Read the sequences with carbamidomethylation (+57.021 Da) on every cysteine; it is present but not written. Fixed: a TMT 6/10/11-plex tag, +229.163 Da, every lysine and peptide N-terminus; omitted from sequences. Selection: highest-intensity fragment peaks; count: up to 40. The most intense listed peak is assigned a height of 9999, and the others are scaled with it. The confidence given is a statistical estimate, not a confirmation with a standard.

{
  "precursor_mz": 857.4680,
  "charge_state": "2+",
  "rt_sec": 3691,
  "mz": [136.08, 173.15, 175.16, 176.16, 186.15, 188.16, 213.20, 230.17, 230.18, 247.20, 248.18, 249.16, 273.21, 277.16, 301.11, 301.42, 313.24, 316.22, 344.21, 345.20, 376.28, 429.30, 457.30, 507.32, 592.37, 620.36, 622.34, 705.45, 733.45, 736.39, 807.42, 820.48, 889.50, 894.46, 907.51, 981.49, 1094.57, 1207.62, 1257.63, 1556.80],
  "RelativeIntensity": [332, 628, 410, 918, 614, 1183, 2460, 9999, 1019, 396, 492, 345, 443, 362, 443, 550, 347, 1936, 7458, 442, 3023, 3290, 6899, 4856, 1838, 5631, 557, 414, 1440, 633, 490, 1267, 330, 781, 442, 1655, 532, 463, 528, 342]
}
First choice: NLYISSANDMK
Match confidence: high, 99%
Chemical formula: C69[13C]8H126N16[15N]2O23S
Precursor mass error: +2.4 ppm
Bond coverage: 10 of 10
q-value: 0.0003
Protein match: FERM and PDZ domain-containing protein 4 (Frmpd4, A2AFR3)
Protein's organism: Mus musculus
Precursor neutral mass: 1712.921 Da
Residues whose order the peaks leave open: none
Identified fragments: [(230.17, "cleaved tag"), (344.21, "b(1)"), (457.30, "b(2)"), (620.36, "b(3)"), (507.32, "y(2)"), (429.30, "a(2)"), (376.28, "y(1)"), (316.22, "a(1)"), (592.37, "a(3)"), (981.49, "y(7)"), (733.45, "b(4)"), (820.48, "b(5)"), (894.46, "y(6)"), (736.39, "y(4)"), (622.34, "y(3)"), (1094.57, "y(8)"), (1257.63, "y(9)"), (807.42, "y(5)"), (1207.62, "b(9)"), (301.11, "int(AND)"), (907.51, "b(6)"), (705.45, "a(4)"), (277.16, "int(LY)"), (249.16, "int(LY-CO)"), (136.08, "immonium Y"), (889.50, "b(6)-H2O")]

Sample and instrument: The specimen is from Mus musculus. Digestion of the proteins employed trypsin. Setup: Q Exactive HF, HCD.